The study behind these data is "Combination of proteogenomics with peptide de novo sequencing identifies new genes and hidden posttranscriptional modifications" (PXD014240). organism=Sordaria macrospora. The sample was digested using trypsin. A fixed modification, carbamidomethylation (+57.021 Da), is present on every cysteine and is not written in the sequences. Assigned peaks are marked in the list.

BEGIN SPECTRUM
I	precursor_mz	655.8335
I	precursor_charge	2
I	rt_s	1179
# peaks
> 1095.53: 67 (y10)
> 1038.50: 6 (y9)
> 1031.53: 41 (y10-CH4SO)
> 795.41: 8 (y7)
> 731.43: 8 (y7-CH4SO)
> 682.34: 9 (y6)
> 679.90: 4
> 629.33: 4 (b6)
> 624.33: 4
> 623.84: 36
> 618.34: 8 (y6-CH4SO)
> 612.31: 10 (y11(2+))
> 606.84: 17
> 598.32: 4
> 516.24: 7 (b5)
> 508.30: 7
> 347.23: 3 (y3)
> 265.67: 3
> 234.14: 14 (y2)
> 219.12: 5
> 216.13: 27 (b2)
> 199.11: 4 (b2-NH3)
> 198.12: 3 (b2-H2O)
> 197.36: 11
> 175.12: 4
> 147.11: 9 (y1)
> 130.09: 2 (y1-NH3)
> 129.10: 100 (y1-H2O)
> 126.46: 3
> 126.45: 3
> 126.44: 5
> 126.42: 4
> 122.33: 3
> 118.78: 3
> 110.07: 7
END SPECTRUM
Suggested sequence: SKGNELSTM(+15.99)LSK (99%)
Formula: C53H95N15O21S; Theoretical neutral mass: 1309.6548 Da; Bond coverage: 8 of 11; Taxon: Sordaria macrospora; Measured neutral mass: 1309.652 Da; Stretches of unproven order: N4-E5, S7-M9